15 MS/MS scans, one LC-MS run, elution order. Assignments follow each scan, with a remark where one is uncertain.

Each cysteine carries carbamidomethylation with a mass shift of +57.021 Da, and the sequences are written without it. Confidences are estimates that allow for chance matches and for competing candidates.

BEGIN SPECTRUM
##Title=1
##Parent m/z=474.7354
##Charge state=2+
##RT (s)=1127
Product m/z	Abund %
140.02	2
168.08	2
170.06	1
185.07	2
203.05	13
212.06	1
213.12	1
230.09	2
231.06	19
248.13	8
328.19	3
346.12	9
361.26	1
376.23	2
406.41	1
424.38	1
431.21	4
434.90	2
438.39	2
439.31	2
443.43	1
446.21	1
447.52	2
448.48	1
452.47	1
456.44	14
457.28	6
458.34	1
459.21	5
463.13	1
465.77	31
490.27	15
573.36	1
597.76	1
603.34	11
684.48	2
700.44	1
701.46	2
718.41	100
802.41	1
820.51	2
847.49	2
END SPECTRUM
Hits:
* TEDINQTK [very strong]
Monoisotopic mass: 947.4560 Da
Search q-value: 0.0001
Stretches of unproven order: T7-K8
Matched peaks: 248.13 [y2] | 376.23 [y3] | 490.27 [y4] | 603.34 [y5] | 718.41 [y6] | 847.49 [y7] | 231.06 [b2] | 346.12 [b3] | 459.21 [b4] | 230.09 [y2-H2O] | 328.19 [b3-H2O] | 203.05 [a2] | 431.21 [a4] | 465.77 [p-H2O^2]

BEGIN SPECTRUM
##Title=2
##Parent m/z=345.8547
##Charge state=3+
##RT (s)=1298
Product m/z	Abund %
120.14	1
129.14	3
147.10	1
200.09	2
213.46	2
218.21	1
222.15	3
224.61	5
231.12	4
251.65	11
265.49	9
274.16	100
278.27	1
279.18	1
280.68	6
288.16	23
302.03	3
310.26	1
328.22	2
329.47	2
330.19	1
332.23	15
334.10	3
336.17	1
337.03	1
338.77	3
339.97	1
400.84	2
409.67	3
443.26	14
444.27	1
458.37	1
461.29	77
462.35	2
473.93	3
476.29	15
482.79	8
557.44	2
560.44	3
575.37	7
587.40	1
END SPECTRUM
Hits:
* AKEFVENAK [very strong]
Monoisotopic mass: 1034.5397 Da
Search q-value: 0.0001
Stretches of unproven order: K2-F4, N7-K9
Matched peaks: 332.23 [y3] | 461.29 [y4] | 231.12 [y4^2] | 560.44 [y5] | 280.68 [y5^2] | 482.79 [y8^2] | 476.29 [b4] | 575.37 [b5] | 288.16 [b5^2] | 129.14 [y1-H2O] | 443.26 [y4-H2O] | 222.15 [y4-H2O^2] | 473.93 [y8-H2O^2] | 444.27 [y4-H2O+i] | 462.35 [y4+i]

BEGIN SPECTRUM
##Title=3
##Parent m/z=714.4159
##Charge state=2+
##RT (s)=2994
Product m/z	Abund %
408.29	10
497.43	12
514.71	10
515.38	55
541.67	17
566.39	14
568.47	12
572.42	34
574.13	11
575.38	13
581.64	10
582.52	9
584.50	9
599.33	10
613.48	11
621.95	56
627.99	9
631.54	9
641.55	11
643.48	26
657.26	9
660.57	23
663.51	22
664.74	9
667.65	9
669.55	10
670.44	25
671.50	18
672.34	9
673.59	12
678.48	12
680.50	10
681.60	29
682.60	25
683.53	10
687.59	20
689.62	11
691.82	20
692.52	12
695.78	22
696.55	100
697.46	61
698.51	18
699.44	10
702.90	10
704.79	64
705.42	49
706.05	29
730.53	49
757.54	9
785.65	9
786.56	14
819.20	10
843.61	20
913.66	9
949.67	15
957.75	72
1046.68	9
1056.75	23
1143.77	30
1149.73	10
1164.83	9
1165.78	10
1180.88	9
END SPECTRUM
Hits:
* GQVSVNISKPGITK [very strong]
Monoisotopic mass: 1426.8144 Da
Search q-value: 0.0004
Stretches of unproven order: G1-Q2, P10-K14
Matched peaks: 515.38 [y5] | 643.48 [y6] | 730.53 [y7] | 843.61 [y8] | 957.75 [y9] | 1056.75 [y10] | 1143.77 [y11] | 572.42 [y11^2] | 621.95 [y12^2] | 913.66 [b9] | 497.43 [y5-H2O] | 680.50 [b7-H2O] | 705.42 [p-H2O^2]

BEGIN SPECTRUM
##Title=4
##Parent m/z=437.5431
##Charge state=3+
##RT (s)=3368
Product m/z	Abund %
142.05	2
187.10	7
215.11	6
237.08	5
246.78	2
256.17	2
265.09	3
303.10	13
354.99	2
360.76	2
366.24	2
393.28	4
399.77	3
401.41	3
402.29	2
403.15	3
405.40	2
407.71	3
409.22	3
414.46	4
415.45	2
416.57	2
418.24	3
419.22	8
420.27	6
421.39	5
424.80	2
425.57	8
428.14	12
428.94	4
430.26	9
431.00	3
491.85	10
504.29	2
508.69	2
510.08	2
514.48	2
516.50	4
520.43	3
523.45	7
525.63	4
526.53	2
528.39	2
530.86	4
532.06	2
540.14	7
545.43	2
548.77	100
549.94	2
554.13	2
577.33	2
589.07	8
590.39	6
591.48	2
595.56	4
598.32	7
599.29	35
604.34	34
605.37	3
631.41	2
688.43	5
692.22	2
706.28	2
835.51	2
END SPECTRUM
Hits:
* LTNFDDLHQHA [very strong]
Monoisotopic mass: 1309.6051 Da
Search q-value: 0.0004
Stretches of unproven order: L7-A11
Matched peaks: 303.10 [y5^2] | 418.24 [y7^2] | 491.85 [y8^2] | 548.77 [y9^2] | 599.29 [y10^2] | 215.11 [b2] | 706.28 [b6] | 187.10 [a2]

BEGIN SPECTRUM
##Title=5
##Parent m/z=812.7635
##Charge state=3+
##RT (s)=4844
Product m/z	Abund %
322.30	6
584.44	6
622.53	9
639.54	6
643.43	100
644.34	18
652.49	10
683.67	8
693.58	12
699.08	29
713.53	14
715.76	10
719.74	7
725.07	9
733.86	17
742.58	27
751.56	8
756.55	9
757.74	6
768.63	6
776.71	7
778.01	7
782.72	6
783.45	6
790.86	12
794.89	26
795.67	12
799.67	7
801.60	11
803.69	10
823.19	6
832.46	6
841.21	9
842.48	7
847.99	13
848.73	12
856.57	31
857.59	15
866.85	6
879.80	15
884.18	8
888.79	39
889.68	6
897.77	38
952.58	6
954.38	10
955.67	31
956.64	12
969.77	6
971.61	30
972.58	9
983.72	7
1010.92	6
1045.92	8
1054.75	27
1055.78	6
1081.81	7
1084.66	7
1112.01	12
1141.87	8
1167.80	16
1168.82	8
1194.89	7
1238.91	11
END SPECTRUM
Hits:
* IKTAGPSTPVEITGINDVPQAGDR [very strong]
Monoisotopic mass: 2435.2656 Da
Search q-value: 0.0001
Stretches of unproven order: I1-G5, P6-T8, P9-V10, P19-A21, G22-R24
Matched peaks: 643.43 [y6] | 322.30 [y6^2] | 742.58 [y7] | 971.61 [y9] | 1084.66 [y10] | 1141.87 [y11] | 841.21 [y16^2] | 983.72 [y19^2] | 756.55 [b8] | 952.58 [b10] | 1081.81 [b11] | 1194.89 [b12] | 790.86 [b16^2] | 847.99 [b17^2] | 897.77 [b18^2] | 1045.92 [b21^2] | 639.54 [b13-H2O^2] | 888.79 [b18-H2O^2] | 644.34 [y6+i] | 972.58 [y9+i]

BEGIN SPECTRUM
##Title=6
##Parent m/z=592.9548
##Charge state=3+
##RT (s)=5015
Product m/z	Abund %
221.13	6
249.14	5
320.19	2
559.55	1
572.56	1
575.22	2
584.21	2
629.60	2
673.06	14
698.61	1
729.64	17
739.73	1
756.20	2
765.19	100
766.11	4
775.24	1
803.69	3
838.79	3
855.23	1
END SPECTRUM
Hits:
* (pyro)-QIESGAPVDVFMSANTK [weak]
Matched peaks: 221.13 [b4^2] | 629.60 [b12^2] | 673.06 [b13^2] | 765.19 [b15^2 or b8]

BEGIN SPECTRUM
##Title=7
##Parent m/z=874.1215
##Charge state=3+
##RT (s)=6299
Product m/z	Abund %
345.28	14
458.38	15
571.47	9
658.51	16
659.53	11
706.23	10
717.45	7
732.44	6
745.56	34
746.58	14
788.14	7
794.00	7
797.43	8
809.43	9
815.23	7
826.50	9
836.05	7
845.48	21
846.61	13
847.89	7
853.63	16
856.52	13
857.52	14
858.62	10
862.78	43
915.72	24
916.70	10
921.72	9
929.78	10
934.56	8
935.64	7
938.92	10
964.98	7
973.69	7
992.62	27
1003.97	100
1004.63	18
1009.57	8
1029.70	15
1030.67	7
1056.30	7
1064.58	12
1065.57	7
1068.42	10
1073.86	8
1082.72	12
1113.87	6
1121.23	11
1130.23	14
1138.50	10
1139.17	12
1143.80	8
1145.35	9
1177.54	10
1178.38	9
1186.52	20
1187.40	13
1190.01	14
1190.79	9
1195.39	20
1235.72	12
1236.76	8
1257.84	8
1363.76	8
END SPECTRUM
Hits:
* KPTQNYIFNEQNNNGLSSLIIGR [very strong]
Monoisotopic mass: 2619.3405 Da
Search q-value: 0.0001
Stretches of unproven order: K1-Y6, N9-E10, G22-R23
Matched peaks: 345.28 [y3] | 458.38 [y4] | 571.47 [y5] | 658.51 [y6] | 745.56 [y7] | 858.62 [y8] | 915.72 [y9] | 1029.70 [y10] | 1143.80 [y11] | 1257.84 [y12] | 815.23 [y15^2] | 732.44 [b6] | 845.48 [b7] | 992.62 [b8] | 1235.72 [b10] | 1363.76 [b11] | 853.63 [b14^2] | 1195.39 [b21^2] | 929.78 [b16-H2O^2] | 746.58 [y7+i] | 846.61 [b7+i] | 916.70 [y9+i] | 1030.67 [y10+i] | 1236.76 [b10+i]

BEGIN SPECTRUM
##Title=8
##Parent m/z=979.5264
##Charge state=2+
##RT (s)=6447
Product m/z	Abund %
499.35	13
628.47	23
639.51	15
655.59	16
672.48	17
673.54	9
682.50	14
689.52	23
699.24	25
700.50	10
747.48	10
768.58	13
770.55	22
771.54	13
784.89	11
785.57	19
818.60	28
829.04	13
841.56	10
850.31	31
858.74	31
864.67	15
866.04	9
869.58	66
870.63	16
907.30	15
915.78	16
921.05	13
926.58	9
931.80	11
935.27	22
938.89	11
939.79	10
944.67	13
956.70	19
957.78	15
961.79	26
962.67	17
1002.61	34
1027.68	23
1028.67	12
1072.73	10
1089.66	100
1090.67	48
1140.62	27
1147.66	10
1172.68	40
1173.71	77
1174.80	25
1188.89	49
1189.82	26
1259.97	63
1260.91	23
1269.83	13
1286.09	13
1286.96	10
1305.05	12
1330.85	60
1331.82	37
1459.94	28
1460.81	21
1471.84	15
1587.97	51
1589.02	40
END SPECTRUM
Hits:
* AGNKGAEAAVSAIEMANLLK [very strong]
Monoisotopic mass: 1957.0303 Da
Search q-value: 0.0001
Stretches of unproven order: A1-G2, G5-A6, M15-A16, N17-L18, L19-K20
Matched peaks: 689.52 [y6] | 818.60 [y7] | 1002.61 [y9] | 1089.66 [y10] | 1188.89 [y11] | 1259.97 [y12] | 1330.85 [y13] | 1459.94 [y14] | 1587.97 [y16] | 858.74 [y17^2] | 915.78 [y18^2] | 499.35 [b6] | 628.47 [b7] | 770.55 [b9] | 869.58 [b10] | 956.70 [b11] | 1027.68 [b12] | 1140.62 [b13] | 1269.83 [b14] | 1471.84 [b16] | 850.31 [b18^2] | 672.48 [y6-NH3] | 1072.73 [y10-NH3] | 682.50 [b8-NH3] | 673.54 [y6-NH3+i] | 771.54 [b9+i] | 870.63 [b10+i] | 957.78 [b11+i] | 1028.67 [b12+i] | 1090.67 [y10+i] | 1189.82 [y11+i] | 1260.91 [y12+i] | 1331.82 [y13+i] | 1460.81 [y14+i] | 1589.02 [y16+i]

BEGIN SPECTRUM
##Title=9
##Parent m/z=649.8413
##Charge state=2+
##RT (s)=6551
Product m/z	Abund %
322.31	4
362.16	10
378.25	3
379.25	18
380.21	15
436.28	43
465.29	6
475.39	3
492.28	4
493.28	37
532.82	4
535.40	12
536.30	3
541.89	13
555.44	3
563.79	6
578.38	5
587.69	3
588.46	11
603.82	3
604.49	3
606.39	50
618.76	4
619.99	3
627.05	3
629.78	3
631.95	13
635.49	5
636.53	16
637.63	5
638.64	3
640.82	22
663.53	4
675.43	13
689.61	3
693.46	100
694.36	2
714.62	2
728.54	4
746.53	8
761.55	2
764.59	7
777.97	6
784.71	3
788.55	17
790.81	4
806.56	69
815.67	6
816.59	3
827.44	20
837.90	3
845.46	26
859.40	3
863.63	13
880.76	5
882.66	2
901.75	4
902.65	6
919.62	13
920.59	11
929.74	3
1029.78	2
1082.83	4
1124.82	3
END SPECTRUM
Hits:
* DTYILGTVGGFR [very strong]
Monoisotopic mass: 1297.6667 Da
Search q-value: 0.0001
Stretches of unproven order: D1-T2, F11-R12
Matched peaks: 322.31 [y2] | 379.25 [y3] | 436.28 [y4] | 535.40 [y5] | 636.53 [y6] | 693.46 [y7] | 806.56 [y8] | 919.62 [y9] | 541.89 [y10^2] | 380.21 [b3] | 493.28 [b4] | 606.39 [b5] | 663.53 [b6] | 764.59 [b7] | 863.63 [b8] | 920.59 [b9] | 675.43 [y7-H2O] | 788.55 [y8-H2O] | 362.16 [b3-H2O] | 475.39 [b4-H2O] | 588.46 [b5-H2O] | 746.53 [b7-H2O] | 845.46 [b8-H2O] | 465.29 [a4] | 578.38 [a5] | 640.82 [p-H2O^2] | 536.30 [y5+i] | 637.63 [y6+i] | 694.36 [y7+i]

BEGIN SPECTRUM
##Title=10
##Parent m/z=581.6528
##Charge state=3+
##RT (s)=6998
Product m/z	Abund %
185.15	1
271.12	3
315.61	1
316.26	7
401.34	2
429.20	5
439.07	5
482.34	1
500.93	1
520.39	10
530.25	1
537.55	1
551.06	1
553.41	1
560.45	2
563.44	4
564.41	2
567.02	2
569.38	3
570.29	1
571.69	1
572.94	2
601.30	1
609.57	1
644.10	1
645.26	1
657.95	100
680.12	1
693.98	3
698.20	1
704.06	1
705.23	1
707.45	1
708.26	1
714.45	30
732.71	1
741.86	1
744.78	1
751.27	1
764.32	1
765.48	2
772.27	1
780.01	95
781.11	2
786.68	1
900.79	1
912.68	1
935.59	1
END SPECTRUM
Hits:
* AIMLPPGLAFVAYSHR [strong]
Monoisotopic mass: 1741.9338 Da
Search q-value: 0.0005
Stretches of unproven order: A1-I2, P5-R16
Matched peaks: 657.95 [y12^2] | 439.07 [y12^3] | 780.01 [y14^2] | 520.39 [y14^3] | 316.26 [b3] | 429.20 [b4] | 401.34 [a4] | 714.45 [y13^2 or y6-H2O]

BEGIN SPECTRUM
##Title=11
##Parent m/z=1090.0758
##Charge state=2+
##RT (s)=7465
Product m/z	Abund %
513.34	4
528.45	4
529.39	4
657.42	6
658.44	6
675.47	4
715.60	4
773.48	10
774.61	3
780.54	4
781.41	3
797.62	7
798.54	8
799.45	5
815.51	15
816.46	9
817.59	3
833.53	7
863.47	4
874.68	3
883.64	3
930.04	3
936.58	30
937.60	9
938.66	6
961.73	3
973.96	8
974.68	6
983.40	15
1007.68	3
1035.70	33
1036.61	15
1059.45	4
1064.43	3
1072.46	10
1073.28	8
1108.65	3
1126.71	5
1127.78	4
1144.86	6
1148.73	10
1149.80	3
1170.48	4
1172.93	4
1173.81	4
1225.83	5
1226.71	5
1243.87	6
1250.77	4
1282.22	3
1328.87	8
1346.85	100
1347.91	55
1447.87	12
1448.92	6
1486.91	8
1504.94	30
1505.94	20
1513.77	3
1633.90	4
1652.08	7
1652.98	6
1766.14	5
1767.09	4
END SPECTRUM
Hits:
* TIAQNFGTPTIVYDELQIR [very strong]
Monoisotopic mass: 2178.1321 Da
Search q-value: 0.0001
Stretches of unproven order: T1-I2, A3-Q4, P9-T10, D14-R19
Matched peaks: 773.48 [y6] | 936.58 [y7] | 1035.70 [y8] | 1148.73 [y9] | 1346.85 [y11] | 1447.87 [y12] | 1504.94 [y13] | 1652.08 [y14] | 1766.14 [y15] | 883.64 [y15^2] | 983.40 [y17^2] | 528.45 [b5] | 675.47 [b6] | 833.53 [b8] | 1243.87 [b12] | 1328.87 [y11-H2O] | 1486.91 [y13-H2O] | 657.42 [b6-H2O] | 815.51 [b8-H2O] | 1126.71 [b11-H2O] | 1225.83 [b12-H2O] | 1226.71 [b12-NH3] | 774.61 [y6+i] | 937.60 [y7+i] | 1036.61 [y8+i] | 1149.80 [y9+i] | 1347.91 [y11+i] | 1448.92 [y12+i] | 1505.94 [y13+i] | 1652.98 [y14+i] | 1767.09 [y15+i]

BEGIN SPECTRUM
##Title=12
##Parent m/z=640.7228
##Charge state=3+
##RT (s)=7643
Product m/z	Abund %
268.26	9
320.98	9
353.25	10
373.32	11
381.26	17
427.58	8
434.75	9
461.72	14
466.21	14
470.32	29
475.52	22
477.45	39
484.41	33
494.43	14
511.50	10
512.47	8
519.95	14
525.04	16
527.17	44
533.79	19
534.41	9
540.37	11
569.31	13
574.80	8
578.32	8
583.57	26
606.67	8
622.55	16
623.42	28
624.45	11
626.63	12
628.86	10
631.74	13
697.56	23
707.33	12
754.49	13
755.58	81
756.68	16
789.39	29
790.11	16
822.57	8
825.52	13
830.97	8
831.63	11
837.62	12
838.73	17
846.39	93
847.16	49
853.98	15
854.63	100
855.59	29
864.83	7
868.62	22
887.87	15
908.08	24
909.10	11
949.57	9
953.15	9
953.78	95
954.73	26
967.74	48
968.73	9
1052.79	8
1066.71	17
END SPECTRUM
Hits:
* DKLAVIGNGVVVDPVALLK [very strong]
Monoisotopic mass: 1919.1455 Da
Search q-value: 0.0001
Stretches of unproven order: D1-G9, D13-A16
Matched peaks: 373.32 [y3] | 755.58 [y7] | 854.63 [y8] | 953.78 [y9] | 477.45 [y9^2] | 1052.79 [y10] | 527.17 [y10^2] | 868.62 [b9] | 967.74 [b10] | 484.41 [b10^2] | 1066.71 [b11] | 583.57 [b12^2] | 887.87 [b18^2] | 837.62 [y8-NH3] | 475.52 [b10-H2O^2] | 525.04 [b11-H2O^2] | 320.98 [b6^2 or y6^2] | 622.55 [y6-H2O or b6-H2O] | 697.56 [b7 or y14^2] | 756.68 [y7+i] | 855.59 [y8+i] | 954.73 [y9+i] | 968.73 [b10+i]

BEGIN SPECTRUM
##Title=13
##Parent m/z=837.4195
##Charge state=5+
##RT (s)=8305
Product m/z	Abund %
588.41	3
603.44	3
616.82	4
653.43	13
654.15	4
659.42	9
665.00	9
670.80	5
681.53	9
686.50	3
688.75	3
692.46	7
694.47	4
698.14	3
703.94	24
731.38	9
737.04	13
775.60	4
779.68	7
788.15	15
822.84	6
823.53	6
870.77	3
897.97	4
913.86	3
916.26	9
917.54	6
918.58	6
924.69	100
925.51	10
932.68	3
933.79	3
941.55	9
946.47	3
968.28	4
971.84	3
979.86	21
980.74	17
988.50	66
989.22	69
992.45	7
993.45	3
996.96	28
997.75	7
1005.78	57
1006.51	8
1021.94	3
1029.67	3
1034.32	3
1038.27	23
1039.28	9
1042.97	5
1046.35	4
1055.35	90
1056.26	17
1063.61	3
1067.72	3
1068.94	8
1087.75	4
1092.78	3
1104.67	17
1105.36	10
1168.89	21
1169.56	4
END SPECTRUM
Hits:
* VTNSITHNISQNEDKISQVVQWSNVAMEIADKWQNR [strong]
Monoisotopic mass: 4182.0553 Da
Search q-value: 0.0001
Stretches of unproven order: V1-Q18, W22-S23, N24-V25, A26-I29, A30-D31, W33-R36
Matched peaks: 603.44 [y4] | 731.38 [y5] | 917.54 [y7] | 681.53 [y11^2] | 788.15 [y13^2] | 924.69 [y15^2] | 988.50 [y16^2] | 1038.27 [y17^2] | 1005.78 [b18^2] | 1055.35 [b19^2] | 703.94 [b19^3] | 1104.67 [b20^2] | 737.04 [b20^3] | 1168.89 [b21^2] | 941.55 [b17^2 or b25^3]

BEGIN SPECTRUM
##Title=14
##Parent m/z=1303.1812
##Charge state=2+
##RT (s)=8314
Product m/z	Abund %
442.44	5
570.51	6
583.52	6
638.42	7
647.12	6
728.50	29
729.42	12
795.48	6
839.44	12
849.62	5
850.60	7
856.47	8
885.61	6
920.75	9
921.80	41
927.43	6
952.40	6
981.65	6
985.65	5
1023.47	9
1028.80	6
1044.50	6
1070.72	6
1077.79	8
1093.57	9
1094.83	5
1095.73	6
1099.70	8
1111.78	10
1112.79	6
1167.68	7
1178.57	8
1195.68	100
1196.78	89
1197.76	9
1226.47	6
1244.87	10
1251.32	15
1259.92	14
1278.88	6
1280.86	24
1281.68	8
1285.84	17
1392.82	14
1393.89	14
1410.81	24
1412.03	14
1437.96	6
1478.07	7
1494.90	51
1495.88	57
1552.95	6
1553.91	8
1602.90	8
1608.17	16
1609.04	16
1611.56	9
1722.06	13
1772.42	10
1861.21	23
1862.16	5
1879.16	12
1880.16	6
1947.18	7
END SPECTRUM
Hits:
* LADELNTQLLGELPLEQPSWNPK [strong]
Monoisotopic mass: 2604.3435 Da
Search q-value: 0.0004
Stretches of unproven order: L1-Q8, E12-L13, P14-L15, P18-K23
Matched peaks: 728.50 [y6] | 856.47 [y7] | 985.65 [y8] | 1195.68 [y10] | 1437.96 [y12] | 1494.90 [y13] | 1608.17 [y14] | 885.61 [b8] | 1111.78 [b10] | 1410.81 [b13] | 839.44 [y7-NH3] | 1178.57 [y10-NH3] | 638.42 [b6-H2O] | 981.65 [b9-NH3] | 1093.57 [b10-H2O] | 1094.83 [b10-NH3] | 1280.86 [b12-NH3] | 1392.82 [b13-H2O] | 1602.90 [b15-H2O] | 1861.21 [b17-NH3] | 1722.06 [a16] | 1947.18 [a18] | 1112.79 [b10+i] | 1196.78 [y10+i] | 1281.68 [b12-NH3+i] | 1495.88 [y13+i] | 1609.04 [y14+i] | 1862.16 [b17-NH3+i]

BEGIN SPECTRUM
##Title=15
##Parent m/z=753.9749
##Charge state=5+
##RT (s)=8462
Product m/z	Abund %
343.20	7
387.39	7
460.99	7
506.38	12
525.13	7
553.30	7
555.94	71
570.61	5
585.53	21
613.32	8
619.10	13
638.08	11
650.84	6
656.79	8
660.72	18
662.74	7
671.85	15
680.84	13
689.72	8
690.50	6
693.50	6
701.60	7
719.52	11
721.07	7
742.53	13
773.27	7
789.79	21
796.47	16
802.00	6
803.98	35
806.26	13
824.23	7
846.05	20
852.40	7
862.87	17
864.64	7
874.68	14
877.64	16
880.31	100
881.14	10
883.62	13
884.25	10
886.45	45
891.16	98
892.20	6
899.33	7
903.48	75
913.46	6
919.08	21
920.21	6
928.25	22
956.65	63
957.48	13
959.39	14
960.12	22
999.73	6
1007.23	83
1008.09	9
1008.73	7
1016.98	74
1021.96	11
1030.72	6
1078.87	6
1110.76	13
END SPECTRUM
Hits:
* RHPVDVCFVPIGDNFTMGIDDASYAINEFIKPK [strong]
Monoisotopic mass: 3764.8331 Da
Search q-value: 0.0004
Stretches of unproven order: R1-F8, P10-G12, D13-N14, D20-Y24, A25-K33
Matched peaks: 891.16 [y16^2] | 956.65 [y17^2] | 638.08 [y17^3] | 1007.23 [y18^2] | 671.85 [y18^3] | 886.45 [y24^3] | 506.38 [b8^2] | 555.94 [b9^2] | 689.72 [b12^2] | 803.98 [b14^2] | 877.64 [b15^2] | 928.25 [b16^2] | 619.10 [b16^3] | 1021.96 [b18^2] | 719.52 [b19^3] | 903.48 [b24^3] | 919.08 [b16-H2O^2 or y25^3]

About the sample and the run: The sample was taken from Staphylococcus aureus subsp. aureus str. Newman. The protease used was trypsin. Acquired with CID fragmentation. Low-resolution MS/MS; allow 0.5 m/z on fragment masses.